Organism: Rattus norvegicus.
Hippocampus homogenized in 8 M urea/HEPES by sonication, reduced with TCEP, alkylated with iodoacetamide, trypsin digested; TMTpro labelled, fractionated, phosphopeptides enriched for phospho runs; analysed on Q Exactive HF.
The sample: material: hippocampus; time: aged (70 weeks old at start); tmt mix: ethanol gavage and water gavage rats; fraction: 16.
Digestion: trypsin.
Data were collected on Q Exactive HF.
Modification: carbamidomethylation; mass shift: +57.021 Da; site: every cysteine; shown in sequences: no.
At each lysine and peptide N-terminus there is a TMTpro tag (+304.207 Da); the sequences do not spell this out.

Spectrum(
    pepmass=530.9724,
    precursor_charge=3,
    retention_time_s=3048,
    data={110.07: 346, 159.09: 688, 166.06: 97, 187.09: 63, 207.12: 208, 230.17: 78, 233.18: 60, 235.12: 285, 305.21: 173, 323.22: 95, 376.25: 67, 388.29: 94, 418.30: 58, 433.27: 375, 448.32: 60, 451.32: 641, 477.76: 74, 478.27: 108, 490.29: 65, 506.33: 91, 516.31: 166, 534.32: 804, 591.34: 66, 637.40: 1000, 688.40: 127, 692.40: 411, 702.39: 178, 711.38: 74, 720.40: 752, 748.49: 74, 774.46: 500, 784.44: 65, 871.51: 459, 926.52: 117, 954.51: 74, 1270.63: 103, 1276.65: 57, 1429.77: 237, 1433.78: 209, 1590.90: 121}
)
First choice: QTWPHWK
Confidence in the match: 0.99
Modifications: only the fixed ones | Formula: C64[13C]14H113N15[15N]4O16 | Theoretical neutral mass: 1589.8964 Da | Precursor mass error: -0.6 ppm | Share of listed intensity explained: 80% | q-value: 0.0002 | Protein's organism: Rattus norvegicus | Order taken from the database: none
Identified fragments: imm H = 110.07; imm W = 159.09; internal-PH-CO = 207.12; internal-PH = 235.12; tag ion = 305.21; b1 = 433.27; y1 = 451.32; b5(2+) = 477.76; a2 = 506.33; b2-H2O = 516.31; b2 = 534.32; y2 = 637.40; a3 = 692.40; b3-H2O = 702.39; b3 = 720.40; y3 = 774.46; y4 = 871.51; a5 = 926.52; b5 = 954.51; prec = 1590.90